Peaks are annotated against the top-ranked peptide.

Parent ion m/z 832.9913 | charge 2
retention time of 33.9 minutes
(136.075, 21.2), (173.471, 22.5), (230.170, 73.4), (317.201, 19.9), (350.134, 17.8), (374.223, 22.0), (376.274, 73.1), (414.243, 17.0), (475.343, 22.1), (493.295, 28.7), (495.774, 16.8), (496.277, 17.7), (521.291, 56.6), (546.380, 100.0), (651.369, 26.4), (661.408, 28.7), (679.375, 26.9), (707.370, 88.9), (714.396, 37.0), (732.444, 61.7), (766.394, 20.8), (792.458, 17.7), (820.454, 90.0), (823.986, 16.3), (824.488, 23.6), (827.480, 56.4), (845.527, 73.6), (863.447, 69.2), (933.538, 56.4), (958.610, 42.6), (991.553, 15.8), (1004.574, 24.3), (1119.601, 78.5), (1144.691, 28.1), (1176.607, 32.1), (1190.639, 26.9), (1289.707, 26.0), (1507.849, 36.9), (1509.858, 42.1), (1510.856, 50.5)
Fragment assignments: 376.274 [y1], 475.343 [y2], 546.380 [y3], 661.408 [y4], 732.444 [y5], 845.527 [y6], 958.610 [y7], 1144.691 [y8], 317.201 [b1], 374.223 [b2], 521.291 [b3], 707.370 [b4], 820.454 [b5], 933.538 [b6], 1004.574 [b7], 1119.601 [b8], 1190.639 [b9], 1289.707 [b10], 493.295 [a3], 679.375 [a4], 792.458 [a5], 823.986 [prec-18^2], 230.170 [cleaved tag], 824.488 [prec-18^2 isotope]
Proposed sequence: [+229.1629]-SGFWIIADAVK[+229.1629]
Probability: 99%
Elemental formula: C74[13C]8H127N15[15N]2O19; Calculated mass: 1663.9703 Da; Precursor mass error: -1.4 ppm; Intensity explained: 69%; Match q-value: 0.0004; Protein's organism: Chaetomium thermophilum; Order not fixed by the main ion series: none

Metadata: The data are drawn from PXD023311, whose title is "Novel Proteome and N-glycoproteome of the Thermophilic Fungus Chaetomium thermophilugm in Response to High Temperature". Taxon: Thermochaetoides thermophila. Sample details: strain: CGMCC 3.17990; material: mycelium; medium: CCM medium; time: 3 days growth; temperature: 30, 50 and 55 °C mixed in one TMT set; fraction: 2. Enzyme used for proteolysis: trypsin. How were the spectra acquired? On Q Exactive Plus, using HCD.